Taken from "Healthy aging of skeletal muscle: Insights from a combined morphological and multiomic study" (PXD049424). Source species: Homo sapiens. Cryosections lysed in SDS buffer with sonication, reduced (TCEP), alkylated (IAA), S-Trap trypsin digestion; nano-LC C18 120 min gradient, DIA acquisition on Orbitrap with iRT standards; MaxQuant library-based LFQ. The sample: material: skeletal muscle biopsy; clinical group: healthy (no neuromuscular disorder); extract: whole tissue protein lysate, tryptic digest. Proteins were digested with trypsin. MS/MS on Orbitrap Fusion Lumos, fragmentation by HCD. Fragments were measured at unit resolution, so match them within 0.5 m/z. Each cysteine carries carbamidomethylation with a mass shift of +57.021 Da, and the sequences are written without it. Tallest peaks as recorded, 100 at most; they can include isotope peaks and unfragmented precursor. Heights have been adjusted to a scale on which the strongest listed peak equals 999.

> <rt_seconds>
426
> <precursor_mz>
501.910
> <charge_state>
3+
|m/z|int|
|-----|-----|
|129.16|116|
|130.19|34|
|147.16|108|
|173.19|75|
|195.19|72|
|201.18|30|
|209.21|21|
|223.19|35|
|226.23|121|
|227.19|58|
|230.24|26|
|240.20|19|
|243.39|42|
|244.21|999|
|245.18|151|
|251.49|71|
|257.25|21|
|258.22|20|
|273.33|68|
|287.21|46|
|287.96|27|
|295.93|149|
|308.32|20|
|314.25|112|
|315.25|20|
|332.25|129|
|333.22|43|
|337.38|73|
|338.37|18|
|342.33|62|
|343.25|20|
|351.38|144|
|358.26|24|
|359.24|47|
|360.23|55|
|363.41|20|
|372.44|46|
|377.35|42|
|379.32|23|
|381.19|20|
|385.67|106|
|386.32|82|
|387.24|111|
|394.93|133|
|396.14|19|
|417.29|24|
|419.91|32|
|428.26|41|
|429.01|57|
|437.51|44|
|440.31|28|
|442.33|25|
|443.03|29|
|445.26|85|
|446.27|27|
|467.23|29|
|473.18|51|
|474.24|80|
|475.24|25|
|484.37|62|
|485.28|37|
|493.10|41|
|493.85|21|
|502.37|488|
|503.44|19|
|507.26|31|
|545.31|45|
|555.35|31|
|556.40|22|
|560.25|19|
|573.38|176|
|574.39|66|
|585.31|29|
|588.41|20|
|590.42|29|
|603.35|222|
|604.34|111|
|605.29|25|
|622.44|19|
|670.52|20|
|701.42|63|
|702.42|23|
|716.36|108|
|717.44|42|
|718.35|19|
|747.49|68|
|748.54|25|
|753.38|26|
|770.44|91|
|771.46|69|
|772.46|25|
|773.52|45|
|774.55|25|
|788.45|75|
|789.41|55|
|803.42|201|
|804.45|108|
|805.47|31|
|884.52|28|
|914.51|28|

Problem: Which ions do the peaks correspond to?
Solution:
m/z 147.16: y1 +K
m/z 244.21: y2 +P
m/z 359.24: y3 +D
m/z 474.24: y4 +D
m/z 603.35: y5 +E
m/z 716.36: y6 +I
m/z 803.42: y7 +S
m/z 195.19: b2 +GH
m/z 332.25: b3 +H
m/z 445.26: b4 +I
m/z 573.38: b6 +GA
m/z 701.42: b7 +Q
m/z 351.38: b7^2+
m/z 788.45: b8 +S
m/z 394.93: b8^2+
m/z 129.16: y1-H2O
m/z 226.23: y2-H2O
m/z 585.31: y5-H2O
m/z 314.25: b3-H2O
m/z 555.35: b6-H2O
m/z 770.44: b8-H2O
m/z 446.27: b4 iso1
m/z 475.24: y4 iso1
m/z 574.39: b6 iso1
m/z 604.34: y5 iso1
m/z 702.42: b7 iso1
m/z 717.44: y6 iso1
m/z 804.45: y7 iso1

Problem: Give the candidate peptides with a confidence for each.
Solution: GHHIGAQSIEDDPK (prob. 0.99)

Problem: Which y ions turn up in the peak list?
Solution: y1, y2, y3, y4, y5, y6 and y7.